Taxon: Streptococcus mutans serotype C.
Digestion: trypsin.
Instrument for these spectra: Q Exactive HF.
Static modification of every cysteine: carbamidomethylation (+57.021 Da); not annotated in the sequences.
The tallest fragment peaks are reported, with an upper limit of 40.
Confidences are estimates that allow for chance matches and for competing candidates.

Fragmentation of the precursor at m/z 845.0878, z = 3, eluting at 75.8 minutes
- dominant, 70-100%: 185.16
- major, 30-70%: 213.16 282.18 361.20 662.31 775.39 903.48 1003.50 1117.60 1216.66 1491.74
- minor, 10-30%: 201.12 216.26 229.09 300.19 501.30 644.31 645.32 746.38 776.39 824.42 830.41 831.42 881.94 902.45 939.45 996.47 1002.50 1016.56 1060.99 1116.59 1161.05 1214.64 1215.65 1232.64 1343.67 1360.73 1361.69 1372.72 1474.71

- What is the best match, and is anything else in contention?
    IVSIEDDNGVMQDTIKLSNNAEK: 0.99

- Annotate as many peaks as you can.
  185.16 → a2
213.16 → b2
1491.74 → y13
903.48 → y8
662.31 → y6
282.18 → b3-H2O
775.39 → y7
300.19 → b3
1060.99 → y19++
1232.64 → y11
229.09 → internal-NN
1161.05 → y21++
746.38 → y13++
201.12 → internal-SI
824.42 → y15++
1016.56 → y9
1474.71 → y13-NH3
1343.67 → y12-NH3
996.47 → y18++
1214.64 → y11-H2O

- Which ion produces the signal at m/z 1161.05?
  The peak at m/z 1161.05 is y21++: the last 21 residues (SIEDDNGVMQDTIKLSNNAEK), charge 2+.

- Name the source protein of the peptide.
  Nicotinate phosphoribosyltransferase (IGS65_005590, A0AAX1K0Z5), residues 330 to 352.

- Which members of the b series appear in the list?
  b2 and b3.

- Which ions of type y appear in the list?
  y6, y7, y8, y9, y11, y13, y15, y18, y19 and y21.